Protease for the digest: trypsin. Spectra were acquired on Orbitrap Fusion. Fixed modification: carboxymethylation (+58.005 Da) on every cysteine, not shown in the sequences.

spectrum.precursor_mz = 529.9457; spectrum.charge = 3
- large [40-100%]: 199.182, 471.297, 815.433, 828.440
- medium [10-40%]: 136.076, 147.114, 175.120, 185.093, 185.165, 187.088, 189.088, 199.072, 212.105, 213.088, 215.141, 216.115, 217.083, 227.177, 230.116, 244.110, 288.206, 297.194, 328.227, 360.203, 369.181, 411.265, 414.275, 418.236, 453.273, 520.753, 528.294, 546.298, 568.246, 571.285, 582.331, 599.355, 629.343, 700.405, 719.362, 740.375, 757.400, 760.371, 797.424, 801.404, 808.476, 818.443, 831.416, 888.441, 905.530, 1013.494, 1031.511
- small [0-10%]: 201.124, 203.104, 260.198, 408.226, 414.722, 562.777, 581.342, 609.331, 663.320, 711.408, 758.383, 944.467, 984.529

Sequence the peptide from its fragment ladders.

The precursor ion (m/z 529.9457, charge 3+) has a neutral mass of 1586.815 Da.

y ladder from the C-terminus, baseline water + proton = 19.018:
y1 147.114: +128.096 = K
y2 260.198: +113.084 = L/I
y4 414.275: +154.077 = possibly G + P (order not shown)
y5 471.297: +57.022 = G
y6 599.355: +128.058 = Q
y7 700.405: +101.050 = T
y8 815.433: +115.028 = D
y9 944.467: +129.034 = E
y10 1031.511: +87.044 = S
Beyond the last y ion, up to the whole peptide (MH+): 556.31 = an unread stretch

b series, reading in from the N-terminus, initial value a proton (1.007):
b2 227.177: +226.170 = possibly L/I + L/I
b3 328.227: +101.050 = T
b? 888.441: +560.214 = an unread stretch

Between the cleavages of b 328.227 and y 1031.511, by the precursor mass: 229.09 = possibly Q + T (order not shown)

Together the steps give [gap 226.170]T[gap 229.09]SEDTQG[gap 154.077]LK, with each open stretch written as its mass. L = Leu or Ile.

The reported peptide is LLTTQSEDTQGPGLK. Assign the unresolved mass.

The gap of 226.170 is LL, calculated 226.168.
The gap of 229.09 is TQ, calculated 229.106.
The gap of 154.077 is PG, calculated 154.074.
Total: 1586.815 Da calculated, 1586.815 Da from the precursor.

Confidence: 99%
Peak assignments: y1 = 147.114, TT-H2O internal = 185.093, SE-CO internal = 189.088, SE-H2O internal = 199.072, a2 = 199.182, TT internal = 203.104, GPG internal = 212.105, LT internal = 215.141, SE internal = 217.083, b2 = 227.177, TQ internal = 230.116, y2 = 260.198, b3 = 328.227, b4-H2O = 411.265, y4 = 414.275, y5 = 471.297, y11-H2O++ = 571.285, y6-NH3 = 582.331, y6 = 599.355, y7 = 700.405, y8-H2O = 797.424, y8 = 815.433, b8 = 888.441, y9 = 944.467, y10-H2O = 1013.494, y10 = 1031.511